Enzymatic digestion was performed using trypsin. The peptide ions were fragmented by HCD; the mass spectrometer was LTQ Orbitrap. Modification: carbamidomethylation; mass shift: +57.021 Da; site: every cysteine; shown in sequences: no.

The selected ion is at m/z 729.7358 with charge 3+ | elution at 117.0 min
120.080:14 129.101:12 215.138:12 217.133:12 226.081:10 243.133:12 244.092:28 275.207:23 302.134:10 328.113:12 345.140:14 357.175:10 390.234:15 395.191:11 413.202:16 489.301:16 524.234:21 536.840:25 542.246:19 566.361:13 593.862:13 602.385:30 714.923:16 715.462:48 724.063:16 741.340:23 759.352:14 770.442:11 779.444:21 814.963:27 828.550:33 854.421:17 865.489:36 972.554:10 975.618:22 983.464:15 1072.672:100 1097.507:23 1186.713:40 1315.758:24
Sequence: QDTLTAELENPFILLVDKK [99%]
Precursor error: +1.0 ppm; Explained intensity: 91%; Bonds covered: 16 of 18; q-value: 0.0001
Matched peaks:
120.080 14 immonium F
129.101 12 y1-H2O+
215.138 12 internal TL
217.133 12 ?
226.081 10 b2-H2O+
243.133 12 internal EL
244.092 28 b2+
275.207 23 y2+
302.134 10 internal TAE
328.113 12 b3-NH3+
345.140 14 b3+
357.175 10 internal LEN
390.234 15 y3+
395.191 11 ?
413.202 16 ?
489.301 16 y4+
524.234 21 ?
536.840 25 y9++
542.246 19 b5-NH3+
566.361 13 ?
593.862 13 y10++
602.385 30 y5+
714.923 16 y12++
715.462 48 y6+
724.063 16 prec-NH3+++
741.340 23 b7-H2O+
759.352 14 b7+
770.442 11 y13-H2O++
779.444 21 y13++
814.963 27 y14++
828.550 33 y7+
854.421 17 b8-H2O+
865.489 36 y15++
972.554 10 y17++
975.618 22 y8+
983.464 15 b9-H2O+
1072.672 100 y9+
1097.507 23 b10-H2O+
1186.713 40 y10+
1315.758 24 y11+